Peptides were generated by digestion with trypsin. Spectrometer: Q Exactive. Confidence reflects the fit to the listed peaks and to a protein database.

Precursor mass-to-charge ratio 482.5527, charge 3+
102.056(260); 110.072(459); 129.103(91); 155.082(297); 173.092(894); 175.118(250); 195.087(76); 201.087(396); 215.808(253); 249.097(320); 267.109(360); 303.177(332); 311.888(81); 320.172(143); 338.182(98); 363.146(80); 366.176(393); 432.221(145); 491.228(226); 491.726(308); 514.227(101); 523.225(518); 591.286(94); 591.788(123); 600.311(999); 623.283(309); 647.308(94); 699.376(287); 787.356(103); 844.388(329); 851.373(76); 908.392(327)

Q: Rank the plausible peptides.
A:
- AESLHGGM[Oxidation]SQEQR: high, 99%

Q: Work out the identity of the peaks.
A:
102.056,Imm-E
110.072,Imm-H
173.092,a2
175.118,y1
195.087,HG internal
201.087,b2
303.177,y2
320.172,SLH-H2O internal
338.182,SLH internal
432.221,y3
491.228,y9-CH4SO 2+
514.227,y9-H2O 2+
523.225,y9 2+
591.286,y11-CH4SO 2+
591.788,y11-CH4SO 2+ iso1
623.283,y11 2+
647.308,y5
844.388,y8-CH4SO
851.373,y7
908.392,y8

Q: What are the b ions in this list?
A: b2.

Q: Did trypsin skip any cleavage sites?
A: Count: 0.